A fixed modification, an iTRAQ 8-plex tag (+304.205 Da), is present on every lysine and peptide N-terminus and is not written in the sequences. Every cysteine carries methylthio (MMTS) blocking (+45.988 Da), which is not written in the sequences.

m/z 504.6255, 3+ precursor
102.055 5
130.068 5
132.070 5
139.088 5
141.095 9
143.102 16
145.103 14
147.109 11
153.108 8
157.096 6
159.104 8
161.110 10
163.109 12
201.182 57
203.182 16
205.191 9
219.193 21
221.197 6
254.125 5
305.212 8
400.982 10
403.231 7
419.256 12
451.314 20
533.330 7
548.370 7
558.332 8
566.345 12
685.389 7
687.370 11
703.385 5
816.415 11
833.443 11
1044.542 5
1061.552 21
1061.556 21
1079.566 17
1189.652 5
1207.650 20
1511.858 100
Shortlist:
1. NREELDK	confident, 98%
Modifications: only the fixed ones | Molecular formula: C50[13C]14H110N18[15N]2O21 | Theoretical neutral mass: 1510.8565 Da | Cleavages seen: 4 of 6 | Order not shown by the fragments: R2-E4
Marked peaks: y1 (451.31); y2 (566.35); b1 (419.26); b4 (833.44); b6 (1061.55); b2-NH3 (558.33); b3-NH3 (687.37); b4-NH3 (816.42); precursor (1511.86); immonium E (102.06); tag ion (305.21)

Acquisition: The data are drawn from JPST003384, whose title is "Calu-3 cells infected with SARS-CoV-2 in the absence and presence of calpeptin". The biological source of the sample is Homo sapiens. Protease used: trypsin. Measured on TripleTOF 5600.